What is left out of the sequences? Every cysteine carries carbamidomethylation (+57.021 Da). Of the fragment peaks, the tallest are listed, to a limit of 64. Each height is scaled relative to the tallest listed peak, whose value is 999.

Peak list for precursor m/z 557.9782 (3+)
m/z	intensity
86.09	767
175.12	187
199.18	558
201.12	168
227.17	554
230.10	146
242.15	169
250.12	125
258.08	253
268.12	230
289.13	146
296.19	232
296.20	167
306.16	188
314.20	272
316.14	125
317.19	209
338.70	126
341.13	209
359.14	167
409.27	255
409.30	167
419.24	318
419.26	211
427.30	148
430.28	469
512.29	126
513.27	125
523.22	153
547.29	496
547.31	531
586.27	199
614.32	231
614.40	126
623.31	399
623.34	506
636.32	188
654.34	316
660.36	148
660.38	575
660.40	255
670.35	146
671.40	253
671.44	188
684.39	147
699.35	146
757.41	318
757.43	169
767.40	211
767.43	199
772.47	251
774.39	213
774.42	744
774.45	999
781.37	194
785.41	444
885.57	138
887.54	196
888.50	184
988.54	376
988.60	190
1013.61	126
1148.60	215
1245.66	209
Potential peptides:
1. LLSLPCTLNLQLMR, probability 99%
Formula: C73H130N20O20S2; Bond coverage: 12 of 13; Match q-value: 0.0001; Protein match: Ubiquitin carboxyl-terminal hydrolase 48 (USP48, Q86UV5); Residues: 285-298; Taxon: Homo sapiens; Measured neutral mass: 1670.913 Da; Residues the ladder does not order: none
Annotation:
ion	m/z
y1+	175.12
a2+	199.18
b2+	227.17
y2-NH3+	289.13
b3-H2O+	296.20
y2+	306.16
b3+	314.20
PCT internal	359.14
y3+	419.24
b4+	427.30
y4+	547.31
y10-H2O++	614.32
y5+	660.38
b6+	684.39
PCTLNL internal	699.35
y6-NH3+	757.41
a7+	757.43
b7-H2O+	767.40
y6+	774.42
b7+	785.41
y9+	1148.60
y10+	1245.66

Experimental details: Taxon: Homo sapiens. Proteins were cut into peptides with trypsin. These spectra were measured on TripleTOF 5600.